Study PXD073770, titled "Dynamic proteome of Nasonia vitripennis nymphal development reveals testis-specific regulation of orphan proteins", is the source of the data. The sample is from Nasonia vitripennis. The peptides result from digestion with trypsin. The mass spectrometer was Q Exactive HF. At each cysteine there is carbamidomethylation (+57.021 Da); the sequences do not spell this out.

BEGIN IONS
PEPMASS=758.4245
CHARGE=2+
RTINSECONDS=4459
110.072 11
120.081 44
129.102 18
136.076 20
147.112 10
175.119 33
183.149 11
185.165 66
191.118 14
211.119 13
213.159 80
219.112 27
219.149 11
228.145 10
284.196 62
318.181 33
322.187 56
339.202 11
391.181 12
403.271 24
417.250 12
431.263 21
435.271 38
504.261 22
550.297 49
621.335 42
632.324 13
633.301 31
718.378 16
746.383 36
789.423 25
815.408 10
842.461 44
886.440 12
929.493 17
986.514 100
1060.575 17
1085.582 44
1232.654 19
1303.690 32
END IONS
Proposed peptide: IVAFVGSPIQIDEK 99%
Modified residues: none
Formula: C70H114N16O21
Theoretical neutral mass: 1514.8344 Da
Precursor error: +0.0 ppm
Bonds covered: 10 of 13
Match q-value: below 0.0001
Protein's organism: Nasonia vitripennis
Ion assignments: 120.081 = Imm-F, 129.102 = y1-H2O, 147.112 = y1, 185.165 = a2, 191.118 = int AF-CO, 213.159 = b2, 219.112 = int AF, 284.196 = b3, 318.181 = int VAF, 339.202 = int PIQ, 391.181 = y3, 403.271 = a4, 417.250 = int VAFV, 431.263 = b4, 504.261 = y4, 632.324 = y5, 842.461 = y7, 929.493 = y8, 986.514 = y9, 1085.582 = y10, 1232.654 = y11, 1303.690 = y12